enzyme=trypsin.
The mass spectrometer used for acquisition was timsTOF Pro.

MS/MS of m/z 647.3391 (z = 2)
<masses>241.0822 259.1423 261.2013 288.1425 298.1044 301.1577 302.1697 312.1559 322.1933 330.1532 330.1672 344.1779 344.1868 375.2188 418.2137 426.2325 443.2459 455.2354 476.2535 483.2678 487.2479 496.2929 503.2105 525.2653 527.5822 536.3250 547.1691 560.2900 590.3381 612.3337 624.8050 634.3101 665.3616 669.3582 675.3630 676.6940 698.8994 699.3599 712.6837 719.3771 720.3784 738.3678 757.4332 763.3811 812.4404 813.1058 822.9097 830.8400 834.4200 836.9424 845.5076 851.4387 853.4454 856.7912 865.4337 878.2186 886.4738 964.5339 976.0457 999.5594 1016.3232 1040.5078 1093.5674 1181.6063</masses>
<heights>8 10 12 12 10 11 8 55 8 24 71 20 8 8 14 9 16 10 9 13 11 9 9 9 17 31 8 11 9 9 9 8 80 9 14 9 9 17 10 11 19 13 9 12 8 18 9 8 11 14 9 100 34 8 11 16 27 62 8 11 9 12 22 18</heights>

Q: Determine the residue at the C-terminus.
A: Arginine (R).

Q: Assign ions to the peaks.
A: 322.1933 is y2 | 536.3250 is y4 | 665.3616 is y5 | 851.4387 is y6 | 426.2325 is y6^2+ | 964.5339 is y7 | 1093.5674 is y8 | 330.1672 is b3 | 443.2459 is b4 | 834.4200 is y6-17 | 312.1559 is b3-18 | 302.1697 is a3

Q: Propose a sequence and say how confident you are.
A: LSEIWETLFR (prob. 99%)

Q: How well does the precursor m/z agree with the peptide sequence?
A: Taking 647.3455 as the calculated m/z, the error equals -9.9 ppm.

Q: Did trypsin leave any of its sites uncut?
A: There are none.

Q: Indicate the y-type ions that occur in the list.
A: y2, y4, y5, y6, y7 and y8.

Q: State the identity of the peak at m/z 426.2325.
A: m/z 426.2325 corresponds to y6^2+, i.e. the last 6 residues (WETLFR), charge 2+.